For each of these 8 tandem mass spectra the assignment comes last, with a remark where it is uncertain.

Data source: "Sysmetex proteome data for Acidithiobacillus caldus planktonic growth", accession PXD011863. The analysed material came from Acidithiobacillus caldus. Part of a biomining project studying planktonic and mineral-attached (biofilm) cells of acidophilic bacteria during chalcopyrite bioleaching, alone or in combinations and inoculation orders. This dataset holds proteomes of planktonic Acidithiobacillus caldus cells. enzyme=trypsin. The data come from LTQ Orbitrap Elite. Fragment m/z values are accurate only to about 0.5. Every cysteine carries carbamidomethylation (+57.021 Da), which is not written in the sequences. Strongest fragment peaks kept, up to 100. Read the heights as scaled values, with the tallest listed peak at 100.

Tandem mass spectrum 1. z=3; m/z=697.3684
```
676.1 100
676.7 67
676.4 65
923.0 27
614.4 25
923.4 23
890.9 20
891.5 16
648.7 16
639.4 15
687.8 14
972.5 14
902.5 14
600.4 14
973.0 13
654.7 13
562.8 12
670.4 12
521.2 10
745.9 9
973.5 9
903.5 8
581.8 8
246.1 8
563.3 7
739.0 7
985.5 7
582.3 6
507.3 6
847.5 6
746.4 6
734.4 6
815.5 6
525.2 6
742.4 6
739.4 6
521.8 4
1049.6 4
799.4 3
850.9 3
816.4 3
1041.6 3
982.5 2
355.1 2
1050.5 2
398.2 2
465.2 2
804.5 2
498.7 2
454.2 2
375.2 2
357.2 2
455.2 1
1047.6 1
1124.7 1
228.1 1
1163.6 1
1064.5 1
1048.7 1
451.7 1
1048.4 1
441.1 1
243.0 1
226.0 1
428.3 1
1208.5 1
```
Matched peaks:
y2 246.1
b4 398.2
b10(2+) 521.2
y9(2+) 525.2
y10(2+) 581.8
y5 600.4
b6 614.4
b18(3+) 648.7
y13(2+) 739.0
b7 742.4
b14(2+) 745.9
b8 799.4
y7 815.5
y7+i 816.4
y8 902.5
y8+i 903.5
b17(2+) 923.0
b18(2+) 972.5
b10 1041.6
y9 1049.6
y9+i 1050.5
Leading candidate: AVARTN[Deamidated]KGELM[Oxidation]SSKPQEVK
Confidence in the match: very likely, 95%
Chemical formula: C87H152N26O31S
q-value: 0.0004

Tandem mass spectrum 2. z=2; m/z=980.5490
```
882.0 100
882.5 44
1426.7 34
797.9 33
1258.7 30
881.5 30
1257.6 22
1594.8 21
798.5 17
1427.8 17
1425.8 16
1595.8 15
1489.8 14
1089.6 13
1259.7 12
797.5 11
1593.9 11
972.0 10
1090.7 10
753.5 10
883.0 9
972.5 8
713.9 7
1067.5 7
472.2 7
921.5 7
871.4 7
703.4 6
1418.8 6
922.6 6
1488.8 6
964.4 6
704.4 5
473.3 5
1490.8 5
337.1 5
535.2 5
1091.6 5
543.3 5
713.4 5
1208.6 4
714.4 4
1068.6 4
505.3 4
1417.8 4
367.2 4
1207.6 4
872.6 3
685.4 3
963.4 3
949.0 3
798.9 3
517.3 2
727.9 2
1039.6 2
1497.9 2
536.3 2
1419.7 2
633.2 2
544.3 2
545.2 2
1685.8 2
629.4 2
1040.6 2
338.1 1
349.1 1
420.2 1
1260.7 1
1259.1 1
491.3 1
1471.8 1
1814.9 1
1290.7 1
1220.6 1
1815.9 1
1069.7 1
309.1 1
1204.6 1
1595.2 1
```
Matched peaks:
b4-H2O 349.1
b4 367.2
y4 472.2
b6-H2O 517.3
b6 535.2
b6+i 536.3
y5 543.3
y5+i 544.3
b8-H2O 685.4
b8 703.4
y15(2+) 713.4
y7 753.5
y17(2+) 797.9
b10 871.4
b10+i 872.6
y19(2+) 881.5
y9 921.5
precursor-NH3(2+) 972.5
b12 1039.6
b12+i 1040.6
y11 1089.6
y11+i 1090.7
b14 1207.6
y13 1257.6
b16 1417.8
y15 1425.8
b17 1488.8
y17 1593.9
Leading candidate: PTPAPAPAPAPAPAPIAPVEK
Confidence in the match: very likely, 90%
Chemical formula: C92H146N22O25
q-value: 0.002

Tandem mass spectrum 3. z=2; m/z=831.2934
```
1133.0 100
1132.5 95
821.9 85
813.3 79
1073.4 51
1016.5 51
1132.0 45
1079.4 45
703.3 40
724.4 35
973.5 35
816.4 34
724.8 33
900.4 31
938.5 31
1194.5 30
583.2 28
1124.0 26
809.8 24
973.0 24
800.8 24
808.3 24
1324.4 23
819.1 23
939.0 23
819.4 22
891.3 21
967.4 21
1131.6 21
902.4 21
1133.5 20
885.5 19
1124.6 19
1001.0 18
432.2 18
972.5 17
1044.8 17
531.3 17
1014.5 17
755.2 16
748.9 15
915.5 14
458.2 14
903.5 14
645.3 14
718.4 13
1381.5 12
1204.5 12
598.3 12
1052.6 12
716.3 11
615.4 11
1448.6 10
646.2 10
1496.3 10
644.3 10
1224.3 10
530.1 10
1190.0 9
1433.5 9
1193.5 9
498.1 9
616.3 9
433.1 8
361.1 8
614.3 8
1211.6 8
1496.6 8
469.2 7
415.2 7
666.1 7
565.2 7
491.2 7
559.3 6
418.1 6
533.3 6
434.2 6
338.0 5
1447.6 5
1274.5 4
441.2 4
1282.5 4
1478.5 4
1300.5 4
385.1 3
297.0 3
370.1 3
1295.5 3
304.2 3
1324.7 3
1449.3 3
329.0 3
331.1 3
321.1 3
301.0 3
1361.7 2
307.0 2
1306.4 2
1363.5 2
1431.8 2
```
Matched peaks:
y3-NH3 321.1
y3 338.0
b6-NH3 441.2
b6 458.2
y4 469.2
y6-H2O 565.2
y6 583.2
b8 646.2
b9 703.3
precursor-H2O(2+) 821.9
b11 891.3
y11 1016.5
y12 1073.4
b13 1079.4
b15 1193.5
y13 1204.5
b16-H2O 1306.4
b16 1324.4
b17-H2O 1363.5
b17 1381.5
y16 1433.5
b18-H2O 1478.5
b18 1496.6
Leading candidate: [Carbamyl]-GGAGGDMGGMGGMGGMGDF
Confidence in the match: very likely, 90%
Chemical formula: C63H96N20O25S4
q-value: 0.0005

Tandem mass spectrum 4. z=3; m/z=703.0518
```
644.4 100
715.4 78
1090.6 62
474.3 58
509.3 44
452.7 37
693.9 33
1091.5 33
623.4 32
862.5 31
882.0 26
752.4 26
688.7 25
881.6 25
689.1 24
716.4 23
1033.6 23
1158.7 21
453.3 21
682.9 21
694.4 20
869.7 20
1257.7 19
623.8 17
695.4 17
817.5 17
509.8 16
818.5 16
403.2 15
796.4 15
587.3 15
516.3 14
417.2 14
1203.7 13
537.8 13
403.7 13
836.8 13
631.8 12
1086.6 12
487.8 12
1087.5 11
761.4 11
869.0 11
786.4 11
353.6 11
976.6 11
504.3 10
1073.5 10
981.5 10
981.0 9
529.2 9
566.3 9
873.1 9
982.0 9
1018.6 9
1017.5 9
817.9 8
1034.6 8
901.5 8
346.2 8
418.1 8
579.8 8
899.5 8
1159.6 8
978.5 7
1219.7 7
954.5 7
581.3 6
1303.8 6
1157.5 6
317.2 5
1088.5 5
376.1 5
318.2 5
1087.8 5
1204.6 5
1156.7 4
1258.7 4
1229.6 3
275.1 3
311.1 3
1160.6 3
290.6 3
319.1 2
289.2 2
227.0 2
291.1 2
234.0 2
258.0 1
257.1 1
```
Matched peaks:
b2-H2O 227.0
y2-H2O 257.1
y2 275.1
y3 346.2
b6(2+) 353.6
b7(2+) 403.2
y4 417.2
b8(2+) 452.7
y5 474.3
b9(2+) 509.3
b10(2+) 537.8
b11(2+) 566.3
y6 587.3
b12(2+) 623.4
y7 644.4
y8 715.4
y8+i 716.4
b15(2+) 761.4
b16(2+) 817.5
y9 862.5
b18(2+) 881.6
y10 976.6
b20(2+) 981.0
b9 1017.5
y11 1033.6
y11+i 1034.6
y12-NH3 1073.5
y12 1090.6
y12+i 1091.5
y13 1203.7
y13+i 1204.6
Leading candidate: [Carbamyl]-SNKPHVVVLGGNFAGLGAAQK
Confidence in the match: likely, 70%

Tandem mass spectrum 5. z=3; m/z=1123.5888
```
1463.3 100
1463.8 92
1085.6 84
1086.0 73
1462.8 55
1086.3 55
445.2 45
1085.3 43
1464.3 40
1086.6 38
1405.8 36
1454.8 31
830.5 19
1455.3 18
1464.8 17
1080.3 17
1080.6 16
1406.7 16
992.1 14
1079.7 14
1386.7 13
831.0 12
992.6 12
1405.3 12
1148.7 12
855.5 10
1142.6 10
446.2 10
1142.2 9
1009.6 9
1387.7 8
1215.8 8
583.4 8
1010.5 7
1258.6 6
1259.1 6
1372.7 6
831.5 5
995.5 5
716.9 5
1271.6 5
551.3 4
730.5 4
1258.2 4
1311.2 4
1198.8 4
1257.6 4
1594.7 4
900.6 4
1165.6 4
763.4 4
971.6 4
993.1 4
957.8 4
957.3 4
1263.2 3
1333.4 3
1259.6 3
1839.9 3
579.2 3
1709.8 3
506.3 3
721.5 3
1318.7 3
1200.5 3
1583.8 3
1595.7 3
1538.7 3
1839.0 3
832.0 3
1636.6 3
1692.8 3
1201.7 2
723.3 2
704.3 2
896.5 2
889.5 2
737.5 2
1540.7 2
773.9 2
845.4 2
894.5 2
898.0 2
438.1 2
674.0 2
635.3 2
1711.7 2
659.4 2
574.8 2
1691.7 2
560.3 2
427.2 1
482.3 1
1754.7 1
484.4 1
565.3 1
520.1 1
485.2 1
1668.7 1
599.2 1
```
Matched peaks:
y5 445.2
y5+i 446.2
y10(2+) 506.3
y12(2+) 583.4
y7 659.4
y15(2+) 716.9
y17(2+) 830.5
y9 855.5
y20(2+) 992.1
y21(2+) 1085.3
b10 1086.3
y22(2+) or b21-H2O(2+) 1142.2
y12-NH3 1148.7
y12 1165.6
b11 1200.5
b11+i 1201.7
b23(2+) 1257.6
y24(2+) 1263.2
y14-NH3 1318.7
b12 1386.7
b12+i 1387.7
b26(2+) 1405.3
b27(2+) 1462.8
b29(2+) 1540.7
b15-NH3 1692.8
b15 1709.8
Leading candidate: N[Deamidated]GLTLGMRIENWPPENLPAVPGRPVVDVGRGG
Confidence in the match: very likely, 85%
Chemical formula: C148H238N44O44S
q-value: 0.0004

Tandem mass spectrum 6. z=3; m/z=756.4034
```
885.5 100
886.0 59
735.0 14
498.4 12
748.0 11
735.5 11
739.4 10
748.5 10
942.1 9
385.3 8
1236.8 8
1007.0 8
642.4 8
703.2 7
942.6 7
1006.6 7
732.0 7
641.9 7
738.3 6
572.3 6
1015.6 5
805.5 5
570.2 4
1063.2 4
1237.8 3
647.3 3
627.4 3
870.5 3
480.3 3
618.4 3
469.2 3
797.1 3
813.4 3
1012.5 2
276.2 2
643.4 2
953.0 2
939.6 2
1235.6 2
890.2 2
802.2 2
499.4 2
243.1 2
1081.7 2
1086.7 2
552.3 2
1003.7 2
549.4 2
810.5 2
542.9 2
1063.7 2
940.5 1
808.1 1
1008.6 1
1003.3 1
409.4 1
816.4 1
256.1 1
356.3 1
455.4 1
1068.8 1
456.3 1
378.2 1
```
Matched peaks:
y2 276.2
b3 385.3
b4-H2O 480.3
b4 498.4
b4+i 499.4
y10(2+) 572.3
y16(2+) 885.5
y17(2+) 942.1
y18(2+) 1006.6
y19(2+) 1063.2
Leading candidate: [Carbamyl]-VLELPPLGDFPLQEFPVGEK
Confidence in the match: long shot, 35%

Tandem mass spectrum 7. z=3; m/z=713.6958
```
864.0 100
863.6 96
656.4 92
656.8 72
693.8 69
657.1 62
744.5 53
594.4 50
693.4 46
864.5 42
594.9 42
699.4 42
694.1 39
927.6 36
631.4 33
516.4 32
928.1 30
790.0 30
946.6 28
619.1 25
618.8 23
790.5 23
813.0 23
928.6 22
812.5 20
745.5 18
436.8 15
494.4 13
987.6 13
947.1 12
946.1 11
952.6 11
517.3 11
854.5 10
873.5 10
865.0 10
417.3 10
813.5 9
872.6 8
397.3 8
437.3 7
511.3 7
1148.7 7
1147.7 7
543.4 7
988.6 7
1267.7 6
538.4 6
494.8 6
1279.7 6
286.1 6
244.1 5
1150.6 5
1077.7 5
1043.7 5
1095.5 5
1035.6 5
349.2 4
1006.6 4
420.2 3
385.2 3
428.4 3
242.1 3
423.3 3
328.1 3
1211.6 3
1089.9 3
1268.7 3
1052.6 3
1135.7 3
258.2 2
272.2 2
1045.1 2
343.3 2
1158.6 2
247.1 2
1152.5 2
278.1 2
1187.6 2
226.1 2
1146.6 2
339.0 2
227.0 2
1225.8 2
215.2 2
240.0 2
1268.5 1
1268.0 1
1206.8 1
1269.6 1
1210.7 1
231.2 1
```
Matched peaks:
a2 258.2
b2 286.1
b3-NH3 397.3
y3 417.3
y7(2+) 436.8
y8(2+) 494.4
y4 516.4
y4+i 517.3
b4-H2O 543.4
y10(2+) 594.4
y15(3+) 619.1
y5 631.4
y16(3+) 656.8
y6 744.5
y6+i 745.5
y13(2+) 790.0
b13(2+) 812.5
y7-H2O or y14-H2O(2+) 854.5
y14(2+) 863.6
y7 872.6
y15(2+) 927.6
b7 952.6
y8 987.6
y8+i 988.6
b8-H2O 1035.6
y10 1187.6
b10 1267.7
Leading candidate: [Carbamyl]-EIKFEFDTVDKLDVQNR
Confidence in the match: likely, 80%

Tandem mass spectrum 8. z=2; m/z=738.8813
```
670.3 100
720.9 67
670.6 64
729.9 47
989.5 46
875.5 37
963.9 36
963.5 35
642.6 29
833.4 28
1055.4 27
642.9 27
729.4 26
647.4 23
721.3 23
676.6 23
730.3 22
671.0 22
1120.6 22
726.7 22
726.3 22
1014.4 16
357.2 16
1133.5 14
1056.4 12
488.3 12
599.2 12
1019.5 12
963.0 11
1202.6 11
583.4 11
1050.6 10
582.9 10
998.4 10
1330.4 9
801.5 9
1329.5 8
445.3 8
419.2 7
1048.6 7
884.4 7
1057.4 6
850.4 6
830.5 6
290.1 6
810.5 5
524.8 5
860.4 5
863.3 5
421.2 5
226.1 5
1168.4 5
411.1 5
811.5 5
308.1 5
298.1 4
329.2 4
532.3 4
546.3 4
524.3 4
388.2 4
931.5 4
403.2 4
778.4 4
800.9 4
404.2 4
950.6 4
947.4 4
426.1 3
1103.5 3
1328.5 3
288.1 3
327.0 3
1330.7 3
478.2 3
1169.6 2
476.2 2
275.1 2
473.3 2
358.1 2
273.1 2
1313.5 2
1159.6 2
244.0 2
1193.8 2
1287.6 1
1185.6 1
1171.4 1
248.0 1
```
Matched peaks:
b2-H2O 226.1
b2 244.0
y2 275.1
a3 329.2
b3 357.2
b3+i 358.1
y3 388.2
y4 445.3
b4 488.3
y5 546.3
y6 647.4
precursor-H2O(2+) 729.9
y7 778.4
b7 830.5
y8 875.5
b8 931.5
y9 989.5
b9-H2O 1014.4
y10-NH3 1103.5
y10 1120.6
b11-NH3 1185.6
b11 1202.6
Leading candidate: [Carbamyl]-SLIMNPMTTGLQK
Confidence in the match: very likely, 85%
Chemical formula: C62H109N17O20S2
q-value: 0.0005